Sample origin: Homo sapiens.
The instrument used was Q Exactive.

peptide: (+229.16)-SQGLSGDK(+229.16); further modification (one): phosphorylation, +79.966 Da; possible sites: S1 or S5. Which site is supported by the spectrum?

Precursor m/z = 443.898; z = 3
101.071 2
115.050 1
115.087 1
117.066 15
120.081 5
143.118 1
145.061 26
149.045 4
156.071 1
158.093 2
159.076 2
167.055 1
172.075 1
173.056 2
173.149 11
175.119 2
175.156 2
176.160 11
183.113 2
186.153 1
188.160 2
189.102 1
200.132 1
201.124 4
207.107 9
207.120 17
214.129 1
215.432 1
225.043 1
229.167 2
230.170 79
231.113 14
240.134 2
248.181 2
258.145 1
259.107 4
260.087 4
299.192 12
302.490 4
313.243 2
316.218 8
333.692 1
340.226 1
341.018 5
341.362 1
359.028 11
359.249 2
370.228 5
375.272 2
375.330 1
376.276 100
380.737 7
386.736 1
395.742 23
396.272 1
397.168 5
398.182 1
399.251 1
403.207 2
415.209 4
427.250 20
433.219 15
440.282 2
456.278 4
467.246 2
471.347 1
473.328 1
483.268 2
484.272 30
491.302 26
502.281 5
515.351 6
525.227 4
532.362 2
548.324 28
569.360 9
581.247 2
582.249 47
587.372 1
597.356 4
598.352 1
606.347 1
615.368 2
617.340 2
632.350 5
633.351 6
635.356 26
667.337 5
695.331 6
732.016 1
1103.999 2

There is a fit between b3 at 582.249, y4 at 635.356 and b4 at 695.331 and S1, and none between b3 at 582.249, y4 at 635.356 and b4 at 695.331 and S5. site: S1 | peptide: (+229.16)-S(+79.97)QGLSGDK(+229.16).

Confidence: high, 99%
Annotation: 101.071 Imm-Q, 117.066 int SG-CO, 145.061 int SG, 173.056 int GD, 183.113 int LS-H2O, 201.124 int LS, 230.170 intact tag, 240.134 int GLS-H2O, 258.145 int GLS, 260.087 int SGD, 359.249 y1-NH3, 376.276 y1, 397.168 b1, 427.250 b2-H3PO4, 484.272 b3-H3PO4, 491.302 y2, 525.227 b2, 548.324 y3, 582.249 b3, 597.356 b4-H3PO4, 598.352 b4-H3PO4 M+1, 617.340 y4-H2O, 635.356 y4, 667.337 a4, 695.331 b4